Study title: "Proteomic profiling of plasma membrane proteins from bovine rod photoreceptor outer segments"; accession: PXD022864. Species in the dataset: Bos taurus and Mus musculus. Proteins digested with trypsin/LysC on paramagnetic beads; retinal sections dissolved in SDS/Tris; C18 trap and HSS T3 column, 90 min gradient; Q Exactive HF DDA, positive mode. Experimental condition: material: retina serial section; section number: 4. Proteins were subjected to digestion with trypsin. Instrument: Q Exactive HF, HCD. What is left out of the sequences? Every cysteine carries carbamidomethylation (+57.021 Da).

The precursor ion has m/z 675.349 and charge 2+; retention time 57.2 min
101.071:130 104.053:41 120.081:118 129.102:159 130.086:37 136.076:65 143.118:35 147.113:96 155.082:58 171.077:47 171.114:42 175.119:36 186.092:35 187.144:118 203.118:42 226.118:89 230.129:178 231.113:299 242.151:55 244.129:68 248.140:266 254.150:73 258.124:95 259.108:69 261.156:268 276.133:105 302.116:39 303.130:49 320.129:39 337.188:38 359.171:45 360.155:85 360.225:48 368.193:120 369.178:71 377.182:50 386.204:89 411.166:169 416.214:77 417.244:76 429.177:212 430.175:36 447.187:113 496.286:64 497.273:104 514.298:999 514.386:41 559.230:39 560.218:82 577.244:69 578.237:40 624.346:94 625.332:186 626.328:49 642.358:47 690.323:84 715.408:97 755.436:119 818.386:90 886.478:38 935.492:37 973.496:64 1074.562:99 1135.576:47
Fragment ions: a1 = 101.071, Imm-M = 104.053, Imm-F = 120.081, y1-H2O = 129.102, y1-NH3 = 130.086, y1 = 147.113, internal-PG = 155.082, internal-QP = 226.118, internal-LQ = 242.151, y2-NH3 = 244.129, a2 = 248.140, internal-PGV = 254.150, b2-H2O = 258.124, b2-NH3 = 259.108, y2 = 261.156, b2 = 276.133, internal-TSM-H2O = 302.116, internal-TSM = 320.129, b3-H2O = 359.171, b3-NH3 = 360.155, y3 = 360.225, internal-PGVN = 368.193, b3 = 377.182, y4 = 417.244, b4-NH3 = 447.187, y5-NH3 = 497.273, y5 = 514.298, b5-H2O = 577.244, y6-NH3 = 625.332, y6 = 642.358, b6-H2O = 690.323, y7 = 755.436, b7-H2O = 818.386, y8 = 886.478, y10 = 1074.562
Peptide call: QFTSMLQPGVNK (0.99)
PTMs: none
Theoretical neutral mass: 1348.6809 Da
Cleavages seen: 10 of 11
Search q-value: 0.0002
Neutral mass: 1348.683 Da